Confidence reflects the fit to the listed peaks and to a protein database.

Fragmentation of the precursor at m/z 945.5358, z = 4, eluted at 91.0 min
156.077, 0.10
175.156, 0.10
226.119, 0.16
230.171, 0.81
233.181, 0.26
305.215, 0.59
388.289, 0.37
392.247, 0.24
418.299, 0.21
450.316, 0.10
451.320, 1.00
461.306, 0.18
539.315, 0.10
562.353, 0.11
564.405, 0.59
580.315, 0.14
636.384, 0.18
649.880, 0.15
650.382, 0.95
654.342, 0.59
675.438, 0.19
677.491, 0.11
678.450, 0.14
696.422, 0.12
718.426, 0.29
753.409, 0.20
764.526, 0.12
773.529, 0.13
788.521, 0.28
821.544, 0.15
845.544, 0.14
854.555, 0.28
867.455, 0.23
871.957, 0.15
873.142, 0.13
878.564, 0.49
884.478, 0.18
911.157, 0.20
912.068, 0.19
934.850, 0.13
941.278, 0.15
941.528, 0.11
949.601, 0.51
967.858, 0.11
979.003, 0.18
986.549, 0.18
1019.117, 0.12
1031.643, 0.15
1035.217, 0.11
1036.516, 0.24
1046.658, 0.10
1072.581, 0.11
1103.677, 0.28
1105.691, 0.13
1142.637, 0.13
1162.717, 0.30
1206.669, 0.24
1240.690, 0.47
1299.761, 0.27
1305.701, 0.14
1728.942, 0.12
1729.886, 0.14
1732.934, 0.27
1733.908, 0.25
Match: (+304.21)-SFDVNK(+304.21)PGC(+57.02)EVDDLK(+304.21)GGVAGGSILK(+304.21)
Posterior probability: 0.99
Lower-ranked matches: -
Mods: a TMTpro tag on the N-terminus, a TMTpro tag on K6, carbamidomethylation on C9, a TMTpro tag on K15 and a TMTpro tag on K25
Formula: C142[13C]28H280N34[15N]8O50S
Error: +1.6 ppm
Bonds covered: 19 of 24
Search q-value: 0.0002
Precursor neutral mass: 3778.114 Da
Residues the ladder does not order: P7-E10, V11-D12, L14-K15
Labelled peaks: 451.320 (y1), 650.382 (b6(2+)), 305.215 (intact tag), 564.405 (y2), 654.342 (b3), 949.601 (y7), 878.564 (y6), 1240.690 (y19(2+)), 1162.717 (y10), 854.555 (y12(2+)), 1299.761 (b6), 1036.516 (b13(2+)), 392.247 (b1), 867.455 (b5), 753.409 (b4), 911.157 (b17(3+)), 912.068 (y13(2+)), 979.003 (b12(2+)), 821.544 (y5), 871.957 (b10(2+)), 941.278 (precursor-NH3(4+)), 1031.643 (y8-NH3), 845.544 (y12-H2O(2+)), 873.142 (b15(3+)), 1105.691 (y9), 764.526 (y4), 1019.117 (y15(2+)), 941.528 (precursor-NH3(4+)+i), 1072.581 (b23(3+)), 967.858 (b19(3+)), 677.491 (y3), 539.315 (b2)

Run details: Proteins were digested with trypsin. The technique used to fragment the peptides was HCD.